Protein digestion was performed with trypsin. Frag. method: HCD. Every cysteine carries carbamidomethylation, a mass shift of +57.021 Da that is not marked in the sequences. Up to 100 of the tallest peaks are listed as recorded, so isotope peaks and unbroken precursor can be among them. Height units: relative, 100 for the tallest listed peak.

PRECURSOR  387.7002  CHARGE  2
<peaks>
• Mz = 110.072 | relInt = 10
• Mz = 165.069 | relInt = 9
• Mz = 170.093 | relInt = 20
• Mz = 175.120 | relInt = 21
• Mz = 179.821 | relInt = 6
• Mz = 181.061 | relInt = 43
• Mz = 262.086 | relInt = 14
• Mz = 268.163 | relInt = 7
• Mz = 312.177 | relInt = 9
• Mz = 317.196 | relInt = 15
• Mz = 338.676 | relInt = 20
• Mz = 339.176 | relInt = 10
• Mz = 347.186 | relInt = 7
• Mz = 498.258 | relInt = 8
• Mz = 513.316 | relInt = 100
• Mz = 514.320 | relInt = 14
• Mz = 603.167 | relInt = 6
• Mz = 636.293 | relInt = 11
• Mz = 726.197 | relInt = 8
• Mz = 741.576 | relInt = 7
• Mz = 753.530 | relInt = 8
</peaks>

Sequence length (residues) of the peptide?
The peptide has 7 residues.

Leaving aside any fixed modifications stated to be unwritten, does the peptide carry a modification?
Yes. What should be reported: oxidation on M2.

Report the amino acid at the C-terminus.
That is arginine (R).

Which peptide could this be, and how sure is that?
NM[Oxidation]PVAAR
Probability: 0.90

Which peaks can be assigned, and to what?
175.120	y1+
317.196	y3+
513.316	y5+
262.086	b2+
514.320	y5+ M+1

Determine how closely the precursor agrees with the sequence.
Calculated m/z 387.7000 implies an error of +0.6 ppm.

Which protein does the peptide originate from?
V-type proton ATPase catalytic subunit A (ATP6V1A, P38606, Homo sapiens), residues 317 to 323; number of other genes with the same peptide: 1.

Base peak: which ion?
m/z 513.316, ion y5+, the last 5 residues (PVAAR), charge 1+.